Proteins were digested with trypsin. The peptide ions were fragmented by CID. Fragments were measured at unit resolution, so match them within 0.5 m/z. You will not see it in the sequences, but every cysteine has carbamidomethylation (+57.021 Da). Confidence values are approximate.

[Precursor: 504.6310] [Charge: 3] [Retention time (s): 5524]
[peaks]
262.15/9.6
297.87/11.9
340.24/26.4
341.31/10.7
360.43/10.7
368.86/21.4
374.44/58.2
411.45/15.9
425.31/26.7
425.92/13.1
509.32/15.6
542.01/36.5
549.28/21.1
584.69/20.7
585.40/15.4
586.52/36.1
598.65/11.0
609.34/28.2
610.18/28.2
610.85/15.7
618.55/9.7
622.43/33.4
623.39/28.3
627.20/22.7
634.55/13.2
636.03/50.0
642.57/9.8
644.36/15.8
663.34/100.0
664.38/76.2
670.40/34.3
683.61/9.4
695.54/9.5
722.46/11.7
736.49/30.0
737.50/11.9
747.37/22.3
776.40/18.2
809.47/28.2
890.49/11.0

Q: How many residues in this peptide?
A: Peptide length = 14 residues.

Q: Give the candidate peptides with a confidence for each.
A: LKVPAININDSVTK
Assignment confidence: 0.99
Other contenders: n/a

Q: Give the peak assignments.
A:
ion	m/z
b7^2+	368.86
b8^2+	425.31
b5	509.32
y5	549.28
y11^2+	586.52
b6	622.43
y12^2+	636.03
y6	663.34
b13^2+	683.61
b7	736.49
b7 13C	737.50
y7	776.40
y8	890.49

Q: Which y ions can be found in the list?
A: y5, y6, y7, y8, y11 and y12.